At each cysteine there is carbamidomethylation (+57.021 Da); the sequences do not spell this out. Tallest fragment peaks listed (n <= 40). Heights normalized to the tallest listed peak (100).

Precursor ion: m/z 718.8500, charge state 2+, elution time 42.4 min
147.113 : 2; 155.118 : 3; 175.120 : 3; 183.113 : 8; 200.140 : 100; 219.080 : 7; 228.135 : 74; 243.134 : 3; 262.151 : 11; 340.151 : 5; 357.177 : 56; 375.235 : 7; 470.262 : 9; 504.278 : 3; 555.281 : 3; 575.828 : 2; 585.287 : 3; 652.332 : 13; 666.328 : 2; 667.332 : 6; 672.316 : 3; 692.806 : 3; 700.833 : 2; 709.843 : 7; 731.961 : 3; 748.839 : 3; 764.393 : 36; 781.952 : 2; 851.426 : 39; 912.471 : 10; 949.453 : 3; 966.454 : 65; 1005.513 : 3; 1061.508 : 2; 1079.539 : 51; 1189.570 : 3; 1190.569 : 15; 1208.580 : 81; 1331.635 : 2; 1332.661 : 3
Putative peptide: NIEIDSPYEISR picked at isotope +1 (0.90)
Chemical formula: C62H98N16O23
Calculated mass: 1434.6991 Da
Intensity explained: 89%
Protein: Dolichyl-diphosphooligosaccharide--protein glycosyltransferase subunit 1 (RPN1, P04843)
Protein positions: 380-391
Peak identities:
ion	m/z
y1	175.120
a2	200.140
b2	228.135
internal IE	243.134
y2	262.151
b3-NH3	340.151
b3	357.177
y3	375.235
b4	470.262
y4	504.278
b5	585.287
y11-H2O++	652.332
b6	672.316
parent-NH3++	709.843
y6	764.393
y7	851.426
y8	966.454
y9	1079.539
y10-H2O	1190.569
y10	1208.580

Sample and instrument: Species: Homo sapiens. Digestion protease: trypsin. Fragmentation method: HCD.